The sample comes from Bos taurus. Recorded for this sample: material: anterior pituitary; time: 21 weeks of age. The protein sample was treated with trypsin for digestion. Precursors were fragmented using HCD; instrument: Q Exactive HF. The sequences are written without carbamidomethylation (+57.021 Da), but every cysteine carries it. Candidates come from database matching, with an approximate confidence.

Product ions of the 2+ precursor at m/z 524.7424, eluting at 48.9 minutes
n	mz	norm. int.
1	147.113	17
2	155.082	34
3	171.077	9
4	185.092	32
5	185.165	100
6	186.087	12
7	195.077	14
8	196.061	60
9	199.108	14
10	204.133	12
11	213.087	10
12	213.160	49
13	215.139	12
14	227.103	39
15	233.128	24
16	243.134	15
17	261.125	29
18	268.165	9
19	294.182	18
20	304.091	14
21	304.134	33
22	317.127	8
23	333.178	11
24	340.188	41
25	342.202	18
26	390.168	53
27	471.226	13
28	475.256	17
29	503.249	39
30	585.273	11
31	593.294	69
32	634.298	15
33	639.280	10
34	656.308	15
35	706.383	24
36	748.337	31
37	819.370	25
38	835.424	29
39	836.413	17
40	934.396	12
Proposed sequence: YPEIMNANP, 95%
Mods: none
Chemical formula: C46H69N11O15S
Precursor mass error: +0.7 ppm
Cleavages seen: 6 of 8
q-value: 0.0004
Protein: Secretogranin-2 (SCG2, P20616)
Cleavage: one end was not made by the enzyme
Annotation: 390.168: b3; 340.188: internal PEI; 503.249: b4; 748.337: b6; 261.125: b2; 819.370: b7; 233.128: a2; 475.256: a4; 634.298: b5; 656.308: internal PEIMNA; 471.226: internal PEIM; 585.273: internal PEIMN; 213.087: y2-NH3; 317.127: internal MNA